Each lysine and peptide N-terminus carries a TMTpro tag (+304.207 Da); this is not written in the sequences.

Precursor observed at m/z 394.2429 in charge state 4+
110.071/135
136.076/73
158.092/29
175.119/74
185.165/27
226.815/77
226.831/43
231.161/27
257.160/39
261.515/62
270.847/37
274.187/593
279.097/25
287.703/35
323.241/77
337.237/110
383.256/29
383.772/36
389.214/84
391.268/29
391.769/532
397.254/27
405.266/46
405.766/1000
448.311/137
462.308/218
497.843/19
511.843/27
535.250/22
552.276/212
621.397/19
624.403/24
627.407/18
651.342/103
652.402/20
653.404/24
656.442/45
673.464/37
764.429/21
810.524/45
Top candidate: RLVHLVYDVR
How sure: secure
Also possible: none
PTMs: only the fixed ones
Intensity explained: 71%
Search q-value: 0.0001
Measured neutral mass: 1572.942 Da
Order taken from the database: none
Annotated peaks: [(175.119, "y1"), (274.187, "y2"), (389.214, "y3"), (552.276, "y4"), (651.342, "y5"), (764.429, "y6"), (231.161, "b1++"), (287.703, "b2++"), (673.464, "b3"), (337.237, "b3++"), (810.524, "b4"), (405.766, "b4++"), (270.847, "b4+++"), (462.308, "b5++"), (511.843, "b6++"), (158.092, "y1-NH3"), (257.160, "y2-NH3"), (535.250, "y4-NH3"), (656.442, "b3-NH3"), (397.254, "b4-NH3++"), (279.097, "int YD"), (110.071, "imm. H"), (136.076, "imm. Y")]

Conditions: enzyme=trypsin. Instrument for these spectra: Orbitrap Fusion Lumos.